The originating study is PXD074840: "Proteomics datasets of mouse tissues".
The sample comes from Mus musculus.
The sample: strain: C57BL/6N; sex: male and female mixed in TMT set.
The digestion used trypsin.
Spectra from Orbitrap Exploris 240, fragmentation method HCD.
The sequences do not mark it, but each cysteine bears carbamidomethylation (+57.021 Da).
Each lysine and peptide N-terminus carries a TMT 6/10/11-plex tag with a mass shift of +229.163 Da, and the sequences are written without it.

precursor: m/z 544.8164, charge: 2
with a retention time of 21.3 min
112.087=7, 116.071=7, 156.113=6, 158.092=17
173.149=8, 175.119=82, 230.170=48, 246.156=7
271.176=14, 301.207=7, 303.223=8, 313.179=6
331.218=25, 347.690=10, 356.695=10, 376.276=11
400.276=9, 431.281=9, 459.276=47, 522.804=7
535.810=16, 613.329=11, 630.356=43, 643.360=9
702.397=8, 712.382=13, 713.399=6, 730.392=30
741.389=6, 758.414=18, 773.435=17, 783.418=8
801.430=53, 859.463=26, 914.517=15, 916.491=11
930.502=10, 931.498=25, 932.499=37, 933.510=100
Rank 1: TQPSSALR
Confidence in the match: 99%
Elemental formula: C43[13C]4H82N13[15N]O15 | Calculated mass: 1087.6189 Da | Mass error: -0.6 ppm | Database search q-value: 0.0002 | Precursor neutral mass: 1087.618 Da | Order not shown by the fragments: P3-S4
Explained peaks:
112.087=7 [imm R-NH3], 116.071=7 [?], 156.113=6 [?], 158.092=17 [y1-NH3]
173.149=8 [?], 175.119=82 [y1], 230.170=48 [whole tag], 246.156=7 [?]
271.176=14 [y2-NH3], 301.207=7 [?], 303.223=8 [a1], 313.179=6 [?]
331.218=25 [b1], 347.690=10 [?], 356.695=10 [?], 376.276=11 [?]
400.276=9 [?], 431.281=9 [a2], 459.276=47 [b2], 522.804=7 [?]
535.810=16 [precursor-H2O++], 613.329=11 [y6-NH3], 630.356=43 [y6], 643.360=9 [b4]
702.397=8 [a5], 712.382=13 [b5-H2O], 713.399=6 [?], 730.392=30 [b5]
741.389=6 [y7-NH3], 758.414=18 [y7], 773.435=17 [a6], 783.418=8 [b6-H2O]
801.430=53 [b6], 859.463=26 [?], 914.517=15 [b7], 916.491=11 [?]
930.502=10 [?], 931.498=25 [?], 932.499=37 [?], 933.510=100 [?]